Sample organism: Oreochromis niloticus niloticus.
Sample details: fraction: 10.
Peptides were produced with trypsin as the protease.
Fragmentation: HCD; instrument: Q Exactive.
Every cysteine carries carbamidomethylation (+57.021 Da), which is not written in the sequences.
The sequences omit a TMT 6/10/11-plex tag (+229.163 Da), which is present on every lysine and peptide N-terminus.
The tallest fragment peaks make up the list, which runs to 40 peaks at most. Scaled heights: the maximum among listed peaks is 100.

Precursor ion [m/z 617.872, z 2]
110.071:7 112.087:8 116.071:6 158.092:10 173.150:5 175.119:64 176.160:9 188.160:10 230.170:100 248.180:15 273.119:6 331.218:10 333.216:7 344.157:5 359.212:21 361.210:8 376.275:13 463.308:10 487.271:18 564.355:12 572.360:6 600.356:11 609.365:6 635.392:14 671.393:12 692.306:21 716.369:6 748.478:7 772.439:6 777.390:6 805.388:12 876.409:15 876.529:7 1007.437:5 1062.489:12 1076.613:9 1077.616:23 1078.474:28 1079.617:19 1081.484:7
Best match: EQLATSK
Confidence in the match: firm, 99%
Chemical formula: C48[13C]8H97N11[15N]2O17
Intensity explained: 44%
Backbone bonds with an ion: 6 of 6
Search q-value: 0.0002
Protein match: Diaphanous related formin 1 (DIAPH1, A0A669CCH9)
Residues: 437-443
Stretches of unproven order: none
Assignments:
- intact tag, 230.170
- a1, 331.218
- b1, 359.212
- y1, 376.275
- y2, 463.308
- b2, 487.271
- y3, 564.355
- a3, 572.360
- b3, 600.356
- p-NH3²⁺, 609.365
- y4, 635.392
- b4, 671.393
- y5, 748.478
- b5, 772.439
- y6, 876.529